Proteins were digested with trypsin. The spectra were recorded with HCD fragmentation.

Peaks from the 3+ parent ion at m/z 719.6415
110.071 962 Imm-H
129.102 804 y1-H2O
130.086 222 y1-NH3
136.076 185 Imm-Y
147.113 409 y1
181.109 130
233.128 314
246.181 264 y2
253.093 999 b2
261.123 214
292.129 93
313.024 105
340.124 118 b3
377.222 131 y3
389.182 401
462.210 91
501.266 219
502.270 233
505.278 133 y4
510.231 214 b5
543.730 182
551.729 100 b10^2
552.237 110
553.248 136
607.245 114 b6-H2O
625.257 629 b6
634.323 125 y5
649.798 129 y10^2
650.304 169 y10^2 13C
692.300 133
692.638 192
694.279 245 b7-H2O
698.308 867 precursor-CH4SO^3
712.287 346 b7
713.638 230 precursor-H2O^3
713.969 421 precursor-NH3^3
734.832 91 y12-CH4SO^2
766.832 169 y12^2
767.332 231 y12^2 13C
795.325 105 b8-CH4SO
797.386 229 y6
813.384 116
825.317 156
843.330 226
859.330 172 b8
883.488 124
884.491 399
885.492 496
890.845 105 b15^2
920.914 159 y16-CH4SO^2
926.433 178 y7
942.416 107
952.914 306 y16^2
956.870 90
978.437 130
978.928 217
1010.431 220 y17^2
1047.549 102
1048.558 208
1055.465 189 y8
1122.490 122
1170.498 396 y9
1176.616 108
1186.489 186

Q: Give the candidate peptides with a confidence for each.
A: HDSGLDSM(ox)KDEEYEQMVK
ID confidence: 99%
Alternative assignments: n/a

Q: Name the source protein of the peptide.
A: NF-kappa-B inhibitor alpha (NFKBIA, P25963), residues 30 to 47.

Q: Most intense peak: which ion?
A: The identity of the m/z 253.093 peak is b2: the first 2 residues (HD), charge 1+.

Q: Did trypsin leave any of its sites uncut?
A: 1, on the C-terminal side of K9.